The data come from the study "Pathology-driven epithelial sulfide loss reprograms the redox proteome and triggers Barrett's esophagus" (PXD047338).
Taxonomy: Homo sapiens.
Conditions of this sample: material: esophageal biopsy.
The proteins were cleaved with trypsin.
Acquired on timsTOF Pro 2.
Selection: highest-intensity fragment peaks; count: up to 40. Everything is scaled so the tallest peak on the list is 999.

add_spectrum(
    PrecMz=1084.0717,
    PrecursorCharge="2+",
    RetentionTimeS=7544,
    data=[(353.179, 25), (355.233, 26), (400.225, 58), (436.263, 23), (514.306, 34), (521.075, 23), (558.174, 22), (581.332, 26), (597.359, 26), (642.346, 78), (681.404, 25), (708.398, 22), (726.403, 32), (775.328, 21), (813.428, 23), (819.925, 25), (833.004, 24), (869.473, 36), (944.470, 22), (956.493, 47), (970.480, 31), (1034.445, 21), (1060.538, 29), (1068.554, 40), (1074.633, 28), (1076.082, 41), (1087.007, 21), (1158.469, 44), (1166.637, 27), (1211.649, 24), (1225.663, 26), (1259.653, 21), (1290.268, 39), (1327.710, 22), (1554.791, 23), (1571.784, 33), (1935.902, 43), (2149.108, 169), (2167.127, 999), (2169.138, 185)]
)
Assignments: 400.225 (y3), 642.346 (y5), 869.473 (y8), 1166.637 (y11), 355.233 (b3), 597.359 (b5), 726.403 (b6), 944.470 (b7), 1211.649 (b10), 708.398 (b6-H2O), 2167.127 (parent)
Proposed sequence: QLLLEEW(+31.99)GPLSGGLELPQR
Certainty: 0.40
Observed mass: 2166.129 Da